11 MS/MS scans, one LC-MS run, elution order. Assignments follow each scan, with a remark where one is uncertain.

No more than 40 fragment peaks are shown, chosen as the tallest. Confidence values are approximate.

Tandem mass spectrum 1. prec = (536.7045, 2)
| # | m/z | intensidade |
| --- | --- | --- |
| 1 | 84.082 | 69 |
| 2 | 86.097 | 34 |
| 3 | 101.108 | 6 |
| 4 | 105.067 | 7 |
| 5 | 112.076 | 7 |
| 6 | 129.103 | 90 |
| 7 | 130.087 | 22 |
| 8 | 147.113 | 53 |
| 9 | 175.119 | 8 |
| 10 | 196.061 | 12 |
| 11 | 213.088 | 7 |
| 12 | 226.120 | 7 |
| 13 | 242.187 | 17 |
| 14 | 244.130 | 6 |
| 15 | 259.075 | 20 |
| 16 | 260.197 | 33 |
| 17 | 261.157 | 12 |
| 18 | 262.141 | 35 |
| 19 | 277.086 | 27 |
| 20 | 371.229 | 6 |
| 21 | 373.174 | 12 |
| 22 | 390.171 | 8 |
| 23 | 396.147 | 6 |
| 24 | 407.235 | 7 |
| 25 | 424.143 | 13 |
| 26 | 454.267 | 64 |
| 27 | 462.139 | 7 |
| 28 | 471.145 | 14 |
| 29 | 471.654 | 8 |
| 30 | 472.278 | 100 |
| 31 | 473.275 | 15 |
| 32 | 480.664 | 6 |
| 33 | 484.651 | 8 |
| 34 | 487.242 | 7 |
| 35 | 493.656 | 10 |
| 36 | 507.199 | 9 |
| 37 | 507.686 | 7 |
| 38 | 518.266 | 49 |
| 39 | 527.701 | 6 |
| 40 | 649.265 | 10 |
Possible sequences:
1) LKEEEEDK plus an iron(III) ion in place of three protons (+52.911 Da), site not determined (confidence 90%)
Matched peaks:
m/z 147.11: y1
m/z 262.14: y2
m/z 649.27: y5
m/z 242.19: b2
m/z 424.14: b3
m/z 129.10: y1-H2O
m/z 130.09: y1-NH3
m/z 244.13: y2-H2O
m/z 373.17: y3-H2O
m/z 471.65: y7-NH3^2+
m/z 396.15: a3
m/z 527.70: parent-H2O^2+
m/z 84.08: K-NH3 immonium
m/z 86.10: L/I immonium
m/z 101.11: K immonium

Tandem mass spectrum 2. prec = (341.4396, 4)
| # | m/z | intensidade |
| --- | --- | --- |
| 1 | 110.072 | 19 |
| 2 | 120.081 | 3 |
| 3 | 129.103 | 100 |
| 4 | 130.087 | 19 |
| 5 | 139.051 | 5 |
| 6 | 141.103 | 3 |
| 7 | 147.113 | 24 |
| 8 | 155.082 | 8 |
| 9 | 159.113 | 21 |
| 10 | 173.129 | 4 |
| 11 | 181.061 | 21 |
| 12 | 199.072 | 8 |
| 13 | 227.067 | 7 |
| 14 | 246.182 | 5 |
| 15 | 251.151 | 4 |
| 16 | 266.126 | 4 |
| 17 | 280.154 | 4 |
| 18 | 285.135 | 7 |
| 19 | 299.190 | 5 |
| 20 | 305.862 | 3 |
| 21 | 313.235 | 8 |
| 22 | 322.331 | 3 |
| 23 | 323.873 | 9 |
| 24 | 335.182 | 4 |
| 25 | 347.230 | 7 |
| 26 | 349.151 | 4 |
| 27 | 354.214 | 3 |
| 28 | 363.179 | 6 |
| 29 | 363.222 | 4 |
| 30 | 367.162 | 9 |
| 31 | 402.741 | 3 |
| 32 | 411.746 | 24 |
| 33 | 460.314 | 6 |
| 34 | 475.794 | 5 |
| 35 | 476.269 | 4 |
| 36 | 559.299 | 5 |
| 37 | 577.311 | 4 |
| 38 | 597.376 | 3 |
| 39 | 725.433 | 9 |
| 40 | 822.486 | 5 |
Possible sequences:
1) ED(-18.01)SVKPGAHLTVK (confidence 60%)
2) E(-18.01)DSVKPGAHLTVK (confidence 15%)
3) EDS(-18.01)VKPGAHLTVK (confidence 10%)
Matched peaks (first sequence):
m/z 147.11: y1
m/z 246.18: y2
m/z 347.23: y3
m/z 460.31: y4
m/z 597.38: y5
m/z 299.19: y5^2+
m/z 725.43: y7
m/z 363.22: y7^2+
m/z 822.49: y8
m/z 411.75: y8^2+
m/z 475.79: y9^2+
m/z 227.07: b2
m/z 129.10: y1-H2O
m/z 130.09: y1-NH3
m/z 354.21: y7-H2O^2+
m/z 402.74: y8-H2O^2+
m/z 199.07: a2
m/z 266.13: int. GAH
m/z 363.18: int. PGAH
m/z 577.31: int. PGAHLT
m/z 110.07: H immonium

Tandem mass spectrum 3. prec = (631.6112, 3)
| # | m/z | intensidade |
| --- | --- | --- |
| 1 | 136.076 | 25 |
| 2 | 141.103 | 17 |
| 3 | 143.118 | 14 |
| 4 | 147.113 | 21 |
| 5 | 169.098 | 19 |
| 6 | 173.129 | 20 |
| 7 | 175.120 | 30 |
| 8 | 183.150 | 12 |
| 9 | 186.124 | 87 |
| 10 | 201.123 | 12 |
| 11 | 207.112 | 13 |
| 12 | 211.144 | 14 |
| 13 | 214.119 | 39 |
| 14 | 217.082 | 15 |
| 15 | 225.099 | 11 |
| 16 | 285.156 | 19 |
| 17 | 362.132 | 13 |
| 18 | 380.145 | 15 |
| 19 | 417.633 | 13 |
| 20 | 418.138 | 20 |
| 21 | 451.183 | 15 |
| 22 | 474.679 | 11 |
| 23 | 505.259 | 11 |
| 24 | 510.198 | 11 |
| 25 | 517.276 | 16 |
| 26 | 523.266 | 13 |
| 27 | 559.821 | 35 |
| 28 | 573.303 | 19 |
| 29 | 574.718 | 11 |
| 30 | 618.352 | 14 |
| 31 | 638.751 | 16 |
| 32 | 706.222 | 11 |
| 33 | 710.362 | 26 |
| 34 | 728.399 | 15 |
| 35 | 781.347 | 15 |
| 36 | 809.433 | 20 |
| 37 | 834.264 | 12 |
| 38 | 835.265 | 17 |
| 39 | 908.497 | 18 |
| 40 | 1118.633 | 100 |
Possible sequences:
1) HSQAVEELAEQLEQTK and an iron(III) ion in place of three protons (+52.911 Da), position not fixed by the fragments (confidence 40%)
Matched peaks:
m/z 147.11: y1
m/z 505.26: y4
m/z 618.35: y5
m/z 225.10: b2
m/z 523.27: b5
m/z 834.26: b7
m/z 417.63: b7^2+
m/z 728.40: y6-H2O

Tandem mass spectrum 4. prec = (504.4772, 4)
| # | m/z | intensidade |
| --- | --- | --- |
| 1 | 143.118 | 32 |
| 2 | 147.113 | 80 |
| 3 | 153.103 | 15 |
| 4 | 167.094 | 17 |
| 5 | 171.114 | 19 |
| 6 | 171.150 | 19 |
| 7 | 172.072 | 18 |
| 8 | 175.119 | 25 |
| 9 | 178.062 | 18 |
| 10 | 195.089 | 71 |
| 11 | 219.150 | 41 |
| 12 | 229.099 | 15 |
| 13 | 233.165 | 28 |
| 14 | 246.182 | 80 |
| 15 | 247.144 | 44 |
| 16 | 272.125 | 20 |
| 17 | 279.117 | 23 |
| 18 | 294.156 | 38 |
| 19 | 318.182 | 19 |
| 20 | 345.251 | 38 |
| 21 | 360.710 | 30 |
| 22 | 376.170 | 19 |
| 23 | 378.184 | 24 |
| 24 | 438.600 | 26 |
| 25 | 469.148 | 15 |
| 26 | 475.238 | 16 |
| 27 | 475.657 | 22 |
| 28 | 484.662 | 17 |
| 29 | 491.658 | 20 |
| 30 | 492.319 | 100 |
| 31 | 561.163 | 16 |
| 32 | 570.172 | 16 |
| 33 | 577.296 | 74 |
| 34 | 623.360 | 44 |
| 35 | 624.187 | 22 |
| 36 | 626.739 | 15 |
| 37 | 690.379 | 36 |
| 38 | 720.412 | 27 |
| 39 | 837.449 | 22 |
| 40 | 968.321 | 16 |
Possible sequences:
1) GHVFEESQVAGTPMFVVK with an iron(III) ion in place of three protons (+52.911 Da); the site is not settled (confidence 40%)
Matched peaks:
m/z 147.11: y1
m/z 246.18: y2
m/z 345.25: y3
m/z 492.32: y4
m/z 623.36: y5
m/z 720.41: y6
m/z 360.71: y6^2+
m/z 195.09: b2
m/z 294.16: b3
m/z 167.09: a2
m/z 143.12: int. VA-CO
m/z 171.11: int. VA
m/z 219.15: int. VF-CO
m/z 229.10: int. PM
m/z 247.14: int. VF
m/z 279.12: int. MF
m/z 376.17: int. PMF
m/z 378.18: int. MFV
m/z 475.24: int. PMFV

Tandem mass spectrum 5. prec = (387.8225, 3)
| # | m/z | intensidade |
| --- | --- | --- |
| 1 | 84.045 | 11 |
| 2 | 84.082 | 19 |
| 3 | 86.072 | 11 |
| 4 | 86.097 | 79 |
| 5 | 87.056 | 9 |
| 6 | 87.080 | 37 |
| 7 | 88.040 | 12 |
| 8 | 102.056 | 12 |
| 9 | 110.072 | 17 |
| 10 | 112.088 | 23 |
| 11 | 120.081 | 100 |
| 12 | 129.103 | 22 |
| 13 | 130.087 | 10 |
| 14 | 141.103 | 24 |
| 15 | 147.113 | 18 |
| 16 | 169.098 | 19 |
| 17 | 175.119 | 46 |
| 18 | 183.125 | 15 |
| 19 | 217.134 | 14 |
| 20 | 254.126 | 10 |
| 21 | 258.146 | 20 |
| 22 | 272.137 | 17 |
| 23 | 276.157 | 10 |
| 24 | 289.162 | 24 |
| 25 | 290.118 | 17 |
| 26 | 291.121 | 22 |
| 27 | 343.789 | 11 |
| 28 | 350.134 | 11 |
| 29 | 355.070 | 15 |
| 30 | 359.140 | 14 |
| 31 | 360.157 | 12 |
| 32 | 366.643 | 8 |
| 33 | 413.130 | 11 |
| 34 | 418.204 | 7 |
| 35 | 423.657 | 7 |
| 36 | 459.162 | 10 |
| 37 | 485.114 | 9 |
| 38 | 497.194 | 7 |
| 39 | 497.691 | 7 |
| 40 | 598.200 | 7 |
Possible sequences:
1) APFDLFENR + an iron(III) ion in place of three protons (+52.911 Da) (site open) (confidence 90%)
Matched peaks:
m/z 175.12: y1
m/z 289.16: y2
m/z 418.20: y3
m/z 423.66: y6^2+
m/z 497.19: y7^2+
m/z 169.10: b2
m/z 272.14: y2-NH3
m/z 141.10: a2
m/z 84.05: E-H2O immonium
m/z 86.10: L/I immonium
m/z 87.06: N immonium
m/z 102.06: E immonium
m/z 112.09: R-NH3 immonium
m/z 120.08: F immonium

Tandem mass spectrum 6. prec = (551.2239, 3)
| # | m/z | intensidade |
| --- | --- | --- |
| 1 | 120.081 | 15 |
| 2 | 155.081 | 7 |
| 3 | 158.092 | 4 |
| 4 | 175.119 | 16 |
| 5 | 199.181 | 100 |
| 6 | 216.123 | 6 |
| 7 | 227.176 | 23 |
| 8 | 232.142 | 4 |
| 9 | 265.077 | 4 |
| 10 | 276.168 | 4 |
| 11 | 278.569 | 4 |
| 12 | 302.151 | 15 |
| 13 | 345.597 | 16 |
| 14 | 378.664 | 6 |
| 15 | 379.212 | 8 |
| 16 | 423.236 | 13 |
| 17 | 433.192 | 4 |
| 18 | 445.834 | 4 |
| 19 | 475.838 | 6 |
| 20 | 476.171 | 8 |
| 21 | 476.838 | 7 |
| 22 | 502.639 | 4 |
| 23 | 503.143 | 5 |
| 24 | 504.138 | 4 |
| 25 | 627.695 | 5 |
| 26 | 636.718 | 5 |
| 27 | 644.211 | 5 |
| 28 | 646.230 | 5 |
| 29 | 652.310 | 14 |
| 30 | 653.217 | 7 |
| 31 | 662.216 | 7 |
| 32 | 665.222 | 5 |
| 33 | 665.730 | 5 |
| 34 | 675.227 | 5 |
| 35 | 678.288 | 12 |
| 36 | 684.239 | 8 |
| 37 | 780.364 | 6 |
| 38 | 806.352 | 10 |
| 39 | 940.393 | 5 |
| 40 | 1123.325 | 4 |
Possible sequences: not identified

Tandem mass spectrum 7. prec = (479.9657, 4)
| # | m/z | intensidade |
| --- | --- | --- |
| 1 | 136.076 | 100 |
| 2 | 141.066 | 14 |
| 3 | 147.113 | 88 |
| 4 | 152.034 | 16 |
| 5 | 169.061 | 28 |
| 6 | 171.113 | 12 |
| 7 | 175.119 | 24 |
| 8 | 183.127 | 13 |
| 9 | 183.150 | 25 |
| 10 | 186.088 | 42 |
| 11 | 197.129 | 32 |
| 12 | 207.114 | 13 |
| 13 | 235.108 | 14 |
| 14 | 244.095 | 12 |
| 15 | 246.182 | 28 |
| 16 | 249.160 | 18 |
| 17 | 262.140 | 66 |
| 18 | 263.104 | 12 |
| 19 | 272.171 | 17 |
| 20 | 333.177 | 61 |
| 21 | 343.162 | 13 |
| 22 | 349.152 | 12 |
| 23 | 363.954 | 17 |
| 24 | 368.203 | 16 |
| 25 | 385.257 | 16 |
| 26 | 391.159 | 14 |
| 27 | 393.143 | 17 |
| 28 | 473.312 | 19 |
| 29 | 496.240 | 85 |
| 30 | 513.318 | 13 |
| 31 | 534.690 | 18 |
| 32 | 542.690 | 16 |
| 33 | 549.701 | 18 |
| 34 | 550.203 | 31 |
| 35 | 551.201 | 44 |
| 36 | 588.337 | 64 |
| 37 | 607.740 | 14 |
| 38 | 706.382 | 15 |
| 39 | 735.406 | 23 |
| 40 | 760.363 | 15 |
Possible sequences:
1) GQYISPFHDIPIYADK with an iron(III) ion in place of three protons (+52.911 Da) (unlocalised) (confidence 90%)
Matched peaks:
m/z 147.11: y1
m/z 262.14: y2
m/z 333.18: y3
m/z 496.24: y4
m/z 706.38: y6
m/z 186.09: b2
m/z 349.15: b3
m/z 549.70: b9^2+
m/z 169.06: b2-NH3
m/z 207.11: int. YA-CO
m/z 235.11: int. YA
m/z 136.08: Y immonium

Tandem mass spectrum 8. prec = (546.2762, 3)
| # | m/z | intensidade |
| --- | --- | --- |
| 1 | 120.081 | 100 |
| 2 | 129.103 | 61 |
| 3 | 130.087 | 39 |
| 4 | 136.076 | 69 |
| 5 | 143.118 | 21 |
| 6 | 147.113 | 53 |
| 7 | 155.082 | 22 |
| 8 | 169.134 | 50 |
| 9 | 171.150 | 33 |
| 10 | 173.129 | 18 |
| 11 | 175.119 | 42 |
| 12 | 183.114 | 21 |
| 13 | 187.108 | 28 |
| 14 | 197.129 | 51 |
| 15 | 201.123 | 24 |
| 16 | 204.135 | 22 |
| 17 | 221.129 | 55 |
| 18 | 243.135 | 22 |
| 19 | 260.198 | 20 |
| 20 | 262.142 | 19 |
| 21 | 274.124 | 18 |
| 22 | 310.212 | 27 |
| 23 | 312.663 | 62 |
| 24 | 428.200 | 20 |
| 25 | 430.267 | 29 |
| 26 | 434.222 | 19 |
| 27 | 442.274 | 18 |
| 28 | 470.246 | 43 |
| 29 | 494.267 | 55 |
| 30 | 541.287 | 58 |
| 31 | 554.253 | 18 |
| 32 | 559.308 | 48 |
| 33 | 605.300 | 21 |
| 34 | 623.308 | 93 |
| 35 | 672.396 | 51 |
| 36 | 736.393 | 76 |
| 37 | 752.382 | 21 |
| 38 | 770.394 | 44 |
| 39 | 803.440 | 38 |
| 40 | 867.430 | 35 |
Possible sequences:
1) PVIC(+57.02)ATQMLESM(+15.99)IK (confidence 99%)
Matched peaks:
m/z 147.11: y1
m/z 260.20: y2
m/z 494.27: y4
m/z 623.31: y5
m/z 736.39: y6
m/z 867.43: y7
m/z 434.22: y7^2+
m/z 197.13: b2
m/z 310.21: b3
m/z 470.25: b4
m/z 541.29: b5
m/z 770.39: b7
m/z 129.10: y1-H2O
m/z 130.09: y1-NH3
m/z 430.27: y4-CH4SO
m/z 559.31: y5-CH4SO
m/z 605.30: y5-H2O
m/z 672.40: y6-CH4SO
m/z 803.44: y7-CH4SO
m/z 752.38: b7-H2O
m/z 169.13: a2
m/z 243.14: int. LE
m/z 274.12: int. IC(+57.02)

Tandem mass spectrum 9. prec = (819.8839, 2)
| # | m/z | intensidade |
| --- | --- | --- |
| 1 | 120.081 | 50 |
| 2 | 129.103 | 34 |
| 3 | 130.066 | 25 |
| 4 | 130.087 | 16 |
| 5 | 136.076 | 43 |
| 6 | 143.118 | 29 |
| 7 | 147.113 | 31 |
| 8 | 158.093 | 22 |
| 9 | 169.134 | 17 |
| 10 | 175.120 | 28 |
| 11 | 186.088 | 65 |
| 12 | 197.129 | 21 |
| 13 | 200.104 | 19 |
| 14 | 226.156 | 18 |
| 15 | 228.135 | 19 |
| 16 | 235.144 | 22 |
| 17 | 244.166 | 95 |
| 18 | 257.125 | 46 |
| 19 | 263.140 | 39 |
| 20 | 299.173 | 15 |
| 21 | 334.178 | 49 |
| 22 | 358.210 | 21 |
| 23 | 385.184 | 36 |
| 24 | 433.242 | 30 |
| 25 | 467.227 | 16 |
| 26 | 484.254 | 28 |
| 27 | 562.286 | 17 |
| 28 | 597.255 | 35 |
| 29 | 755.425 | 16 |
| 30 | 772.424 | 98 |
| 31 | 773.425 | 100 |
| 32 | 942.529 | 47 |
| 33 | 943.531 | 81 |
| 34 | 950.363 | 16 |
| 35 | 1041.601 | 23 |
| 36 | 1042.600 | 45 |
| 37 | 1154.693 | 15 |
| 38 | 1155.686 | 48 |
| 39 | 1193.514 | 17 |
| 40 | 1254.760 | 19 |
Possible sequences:
1) VYALPEDLVEVNPK with an iron(III) ion in place of three protons (+52.911 Da); the site is not settled (confidence 40%)
Matched peaks:
m/z 147.11: y1
m/z 244.17: y2
m/z 358.21: y3
m/z 263.14: b2
m/z 334.18: b3
m/z 129.10: y1-H2O
m/z 130.09: y1-NH3
m/z 226.16: y2-H2O
m/z 235.14: a2
m/z 136.08: Y immonium

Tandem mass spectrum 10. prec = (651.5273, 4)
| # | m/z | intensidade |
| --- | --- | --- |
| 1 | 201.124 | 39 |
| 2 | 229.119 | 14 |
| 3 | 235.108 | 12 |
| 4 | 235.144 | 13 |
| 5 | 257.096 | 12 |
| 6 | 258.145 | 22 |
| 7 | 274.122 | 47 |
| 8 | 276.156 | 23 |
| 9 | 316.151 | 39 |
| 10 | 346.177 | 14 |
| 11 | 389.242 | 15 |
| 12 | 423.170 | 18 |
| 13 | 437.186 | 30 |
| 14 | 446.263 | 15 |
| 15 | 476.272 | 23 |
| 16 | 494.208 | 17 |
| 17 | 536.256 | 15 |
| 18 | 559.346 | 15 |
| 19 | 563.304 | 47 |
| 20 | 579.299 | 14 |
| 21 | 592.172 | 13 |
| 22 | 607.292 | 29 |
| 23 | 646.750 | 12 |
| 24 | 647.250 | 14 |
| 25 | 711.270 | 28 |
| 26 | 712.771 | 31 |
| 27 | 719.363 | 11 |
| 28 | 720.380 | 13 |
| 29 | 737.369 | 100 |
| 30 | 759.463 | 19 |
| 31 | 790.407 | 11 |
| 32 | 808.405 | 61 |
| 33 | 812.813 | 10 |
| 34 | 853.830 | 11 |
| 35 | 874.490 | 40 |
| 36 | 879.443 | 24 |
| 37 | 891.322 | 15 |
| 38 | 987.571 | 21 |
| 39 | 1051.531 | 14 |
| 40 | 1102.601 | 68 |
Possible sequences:
1) LC(+57.02)YVALDFEQEMATAASSSSLEK with an iron(III) ion in place of three protons (+52.911 Da); the site is not settled (confidence 90%)
Matched peaks:
m/z 276.16: y2
m/z 389.24: y3
m/z 476.27: y4
m/z 563.30: y5
m/z 737.37: y7
m/z 808.41: y8
m/z 879.44: y9
m/z 1051.53: y11
m/z 274.12: b2
m/z 437.19: b3
m/z 536.26: b4
m/z 607.29: b5
m/z 720.38: b6
m/z 258.15: y2-H2O
m/z 719.36: y7-H2O
m/z 579.30: a5
m/z 201.12: int. SL
m/z 423.17: int. C(+57.02)YV
m/z 494.21: int. C(+57.02)YVA

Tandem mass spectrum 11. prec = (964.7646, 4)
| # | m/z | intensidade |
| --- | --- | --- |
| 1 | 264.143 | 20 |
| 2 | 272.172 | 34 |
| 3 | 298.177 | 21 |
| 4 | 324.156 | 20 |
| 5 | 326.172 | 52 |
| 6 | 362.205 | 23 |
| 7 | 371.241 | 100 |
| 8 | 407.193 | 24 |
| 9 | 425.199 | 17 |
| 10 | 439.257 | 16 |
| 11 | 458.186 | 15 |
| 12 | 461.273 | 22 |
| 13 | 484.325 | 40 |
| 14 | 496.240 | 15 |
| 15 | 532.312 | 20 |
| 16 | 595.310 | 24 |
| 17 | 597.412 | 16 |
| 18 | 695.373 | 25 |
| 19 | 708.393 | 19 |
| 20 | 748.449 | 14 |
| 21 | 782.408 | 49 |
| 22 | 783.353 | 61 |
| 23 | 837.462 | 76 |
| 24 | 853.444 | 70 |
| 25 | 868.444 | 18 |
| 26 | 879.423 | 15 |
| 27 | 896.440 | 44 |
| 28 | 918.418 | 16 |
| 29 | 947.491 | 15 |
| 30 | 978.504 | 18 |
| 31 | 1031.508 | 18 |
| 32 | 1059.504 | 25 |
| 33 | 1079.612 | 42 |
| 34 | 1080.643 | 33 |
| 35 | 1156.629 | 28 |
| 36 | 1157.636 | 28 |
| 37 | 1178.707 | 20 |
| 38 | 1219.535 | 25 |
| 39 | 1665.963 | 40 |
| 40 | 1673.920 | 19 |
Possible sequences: no reliable match

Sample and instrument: Sample: Homo sapiens. Sample conditions: time: 3 h; method: label-free. Digestion: trypsin. Peptide fragmentation: HCD.